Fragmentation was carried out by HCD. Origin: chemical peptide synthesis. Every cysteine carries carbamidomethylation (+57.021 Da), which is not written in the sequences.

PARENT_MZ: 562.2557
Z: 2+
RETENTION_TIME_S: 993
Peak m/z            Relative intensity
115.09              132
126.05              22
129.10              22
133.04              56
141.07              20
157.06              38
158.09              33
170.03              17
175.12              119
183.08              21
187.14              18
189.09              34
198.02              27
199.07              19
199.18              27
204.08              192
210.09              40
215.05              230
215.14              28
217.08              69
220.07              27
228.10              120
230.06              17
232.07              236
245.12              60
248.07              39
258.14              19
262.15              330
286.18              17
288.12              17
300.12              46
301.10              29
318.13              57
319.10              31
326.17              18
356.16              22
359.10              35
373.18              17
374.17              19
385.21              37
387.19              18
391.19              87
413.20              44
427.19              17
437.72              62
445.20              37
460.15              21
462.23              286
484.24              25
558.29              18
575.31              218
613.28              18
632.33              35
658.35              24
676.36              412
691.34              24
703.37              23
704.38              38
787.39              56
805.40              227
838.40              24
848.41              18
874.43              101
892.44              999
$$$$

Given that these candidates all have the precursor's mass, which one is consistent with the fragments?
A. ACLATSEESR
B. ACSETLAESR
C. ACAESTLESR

B

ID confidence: 0.99
Identified fragments: 892.44 y8; 676.36 y6; 262.15 y2; 462.23 y4; 232.07 b2; 805.40 y7; 575.31 y5; 204.08 a2; 175.12 y1; 874.43 y8-H2O; 391.19 y3; 217.08 internal SE; 437.72 y8-H2O++; 245.12 y2-NH3; 318.13 internal SET; 787.39 y7-H2O; 133.04 imm C(cam); 300.12 internal SET-H2O; 248.07 internal CS; 445.20 y4-NH3; 189.09 internal SE-CO; 158.09 y1-NH3; 301.10 b3-H2O; 215.14 internal TL; 220.07 internal CS-CO; 658.35 y6-H2O; 374.17 y3-NH3; 199.07 internal SE-H2O; 187.14 internal TL-CO; 558.29 y5-NH3; 286.18 internal TLA; 230.06 internal CS-H2O; 288.12 internal AES; 373.18 y3-H2O